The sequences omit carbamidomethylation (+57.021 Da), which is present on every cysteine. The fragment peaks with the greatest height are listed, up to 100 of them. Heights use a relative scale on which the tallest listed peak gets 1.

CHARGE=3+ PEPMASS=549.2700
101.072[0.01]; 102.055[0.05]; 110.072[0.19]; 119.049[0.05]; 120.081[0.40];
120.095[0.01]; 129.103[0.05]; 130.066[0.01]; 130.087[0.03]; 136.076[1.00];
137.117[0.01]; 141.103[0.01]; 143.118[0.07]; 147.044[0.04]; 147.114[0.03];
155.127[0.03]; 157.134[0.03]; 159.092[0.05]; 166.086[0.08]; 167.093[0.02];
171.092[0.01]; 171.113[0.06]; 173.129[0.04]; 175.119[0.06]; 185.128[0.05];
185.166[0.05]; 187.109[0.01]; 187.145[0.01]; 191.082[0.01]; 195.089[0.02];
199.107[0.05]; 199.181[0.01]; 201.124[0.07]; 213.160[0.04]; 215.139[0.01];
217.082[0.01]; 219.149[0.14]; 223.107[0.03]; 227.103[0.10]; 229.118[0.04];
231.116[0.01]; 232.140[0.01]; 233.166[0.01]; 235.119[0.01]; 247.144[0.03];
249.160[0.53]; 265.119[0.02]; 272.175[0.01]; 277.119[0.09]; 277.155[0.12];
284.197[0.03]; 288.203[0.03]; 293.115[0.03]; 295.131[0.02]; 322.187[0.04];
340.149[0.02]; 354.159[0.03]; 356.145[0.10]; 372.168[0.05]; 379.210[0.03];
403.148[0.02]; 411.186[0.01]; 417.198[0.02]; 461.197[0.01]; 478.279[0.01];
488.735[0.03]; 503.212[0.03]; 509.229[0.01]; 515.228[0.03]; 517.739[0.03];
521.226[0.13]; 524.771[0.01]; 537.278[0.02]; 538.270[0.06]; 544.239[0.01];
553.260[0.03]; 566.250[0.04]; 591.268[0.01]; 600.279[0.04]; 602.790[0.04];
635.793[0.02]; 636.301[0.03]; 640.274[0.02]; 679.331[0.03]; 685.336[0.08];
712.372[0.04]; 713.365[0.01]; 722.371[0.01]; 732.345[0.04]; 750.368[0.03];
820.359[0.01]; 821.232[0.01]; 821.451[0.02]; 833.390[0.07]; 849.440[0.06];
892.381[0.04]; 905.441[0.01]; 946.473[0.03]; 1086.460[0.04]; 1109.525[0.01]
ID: YLVALGHAYHPEEF (firm, 99%)
Molecular formula: C79H108N18O21
Monoisotopic mass: 1644.7936 Da
Mass error: -3.3 ppm
Matched intensity: 67%
Cleavages seen: 9 of 13
Protein: PDZ and LIM domain protein 7 (PDLIM7, Q9NR12)
Location: 293-306
Organism: Homo sapiens
Observed mass: 1644.788 Da
Order not shown by the fragments: Y1-L2, A8-H10, P11-E12
Interpreted peaks: imm(Y) (136.08); a2 (249.16); imm(F) (120.08); imm(H) (110.07); y4 (521.23); b2 (277.16); int. PE (227.10); int. PEE (356.15); y2-H2O (277.12); y1 (166.09); y12^2 (685.34); int. VA-CO (143.12); int. VA (171.11); int. PE-CO (199.11); int. AL (185.13); int. LV-CO (185.17); int. HAY (372.17); imm(E) (102.06); y9 (1086.46); int. LV (213.16); y7 (892.38); y10^2 (600.28); y11^2 iso1 (636.30); int. LVA (284.20); int. ALGH (379.21); int. AL-CO (157.13); y8^2 (515.23); y4-H2O (503.21); y11^2 (635.79); int. GH (195.09); y2 (295.13); y5-H2O (640.27); int. GH-CO (167.09); int. HP (235.12); y10-H2O^2 (591.27); int. HAYH (509.23)

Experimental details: The sample derives from Homo sapiens. Recorded for this sample: material: prostate tissue, FFPE radical prostatectomy; method: Super-SILAC spike-in standard, Q Exactive; extract: whole cell protein extract, FASP digest, SAX fractionation. Fragmentation was carried out by HCD.